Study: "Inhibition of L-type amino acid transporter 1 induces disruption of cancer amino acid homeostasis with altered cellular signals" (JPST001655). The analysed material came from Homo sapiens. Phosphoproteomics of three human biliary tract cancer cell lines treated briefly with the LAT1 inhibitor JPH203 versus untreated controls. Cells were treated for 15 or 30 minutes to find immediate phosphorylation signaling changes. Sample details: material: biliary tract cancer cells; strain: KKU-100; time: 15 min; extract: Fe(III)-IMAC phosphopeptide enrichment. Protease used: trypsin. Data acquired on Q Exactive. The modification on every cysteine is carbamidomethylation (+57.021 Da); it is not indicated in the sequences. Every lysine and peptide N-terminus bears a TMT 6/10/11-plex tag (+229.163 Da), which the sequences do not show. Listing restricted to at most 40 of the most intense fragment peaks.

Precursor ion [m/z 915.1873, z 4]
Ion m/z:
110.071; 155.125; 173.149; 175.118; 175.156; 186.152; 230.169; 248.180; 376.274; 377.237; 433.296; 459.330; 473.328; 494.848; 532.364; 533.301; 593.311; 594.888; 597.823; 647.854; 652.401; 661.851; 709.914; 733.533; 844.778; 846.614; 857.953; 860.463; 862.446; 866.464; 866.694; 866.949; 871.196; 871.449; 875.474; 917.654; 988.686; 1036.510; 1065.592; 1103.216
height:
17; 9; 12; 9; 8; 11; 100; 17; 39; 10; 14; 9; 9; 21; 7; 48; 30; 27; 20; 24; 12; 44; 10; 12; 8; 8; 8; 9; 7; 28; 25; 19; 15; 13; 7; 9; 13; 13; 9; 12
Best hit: FTDKDQQPS[Phospho]GS[Phospho]EGEDDDAEAALKK
Confidence: 99%
Molecular formula: C138[13C]16H247N33[15N]4O60P2; Calculated monoisotopic mass: 3656.7307 Da; Precursor error: -2.9 ppm; Explained intensity: 51%; Cleavages seen: 12 of 23; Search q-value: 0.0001; Order not fixed by the main ion series: T2-D3, K4-D5, Q6-E12, G13-D15, A18-E19
Assigned peaks:
230.169,cleaved tag
533.301,b5++
376.274,y1
593.311,b3
594.888,y7++
494.848,y5++
988.686,y5
733.533,y2
652.401,y8++
377.237,b1
709.914,y9++
459.330,y4++
917.654,y4
1065.592,b5
860.463,y12++
846.614,y3